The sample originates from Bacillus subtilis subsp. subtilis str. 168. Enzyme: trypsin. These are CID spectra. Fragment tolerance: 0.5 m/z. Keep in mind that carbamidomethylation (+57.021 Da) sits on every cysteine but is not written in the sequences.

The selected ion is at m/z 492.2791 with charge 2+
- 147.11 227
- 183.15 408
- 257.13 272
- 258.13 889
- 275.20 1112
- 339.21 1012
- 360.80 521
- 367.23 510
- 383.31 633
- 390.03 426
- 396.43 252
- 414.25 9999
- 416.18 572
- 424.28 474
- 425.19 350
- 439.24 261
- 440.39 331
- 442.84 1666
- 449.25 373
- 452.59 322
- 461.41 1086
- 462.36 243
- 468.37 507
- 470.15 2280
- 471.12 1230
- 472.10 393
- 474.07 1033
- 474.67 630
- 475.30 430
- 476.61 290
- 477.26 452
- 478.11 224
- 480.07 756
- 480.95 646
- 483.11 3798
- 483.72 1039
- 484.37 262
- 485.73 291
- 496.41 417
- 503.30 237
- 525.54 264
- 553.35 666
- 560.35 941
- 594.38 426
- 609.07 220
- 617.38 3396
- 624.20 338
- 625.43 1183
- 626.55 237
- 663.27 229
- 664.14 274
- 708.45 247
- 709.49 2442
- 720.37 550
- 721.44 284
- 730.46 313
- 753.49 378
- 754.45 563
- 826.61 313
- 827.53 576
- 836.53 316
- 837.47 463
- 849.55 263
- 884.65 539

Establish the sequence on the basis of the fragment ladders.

Neutral precursor mass: 982.544 Da, from m/z 492.2791 at charge 2+.

y ladder as read from the C-terminus, with water plus a proton (19.018) as the base:
y1 147.11: +128.09 = K/Q
y2 275.20: +128.09 = K/Q
y4 503.30: +228.10 = a mass that would fit D + L/I, or E + V, or M + P, or N + N
y5 560.35: +57.05 = G
y6 617.38: +57.03 = G
y7 730.46: +113.08 = L/I
y8 827.53: +97.07 = P
From the last y ion up to MH+: 156.02 = a mass that would fit R, or G + V

We read the b series from the N-terminus, starting from a proton (1.007):
b? 367.23: +366.22 = a gap, not read here
b? 424.28: +57.05 = G
b? 594.38: +170.10 = a mass that would fit A + V, or G + L/I
b? 709.49: +115.11 = D
b? 837.47: +127.98 = K/Q
Delta (MH+ - H2O - last b): 128.07 = K/Q

Between the cleavages of b 594.38 and y 503.30, by the precursor mass: 113.12 = L/I

From these steps alone: {156.02}PLGGLD(K/Q)(K/Q). Leu and Ile weigh the same, so both are written L.

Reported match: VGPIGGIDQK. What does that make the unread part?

156.02 = VG (calculated 156.090)
Calculated mass 982.545 Da; observed 982.544 Da.

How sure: confident, 99%
Annotation: 147.11 y1, 275.20 y2, 503.30 y4, 560.35 y5, 617.38 y6, 730.46 y7, 827.53 y8, 414.25 y8++, 442.84 y9++, 367.23 b4, 424.28 b5, 594.38 b7, 709.49 b8, 837.47 b9, 258.13 y2-NH3, 339.21 a4, 483.11 precursor-H2O++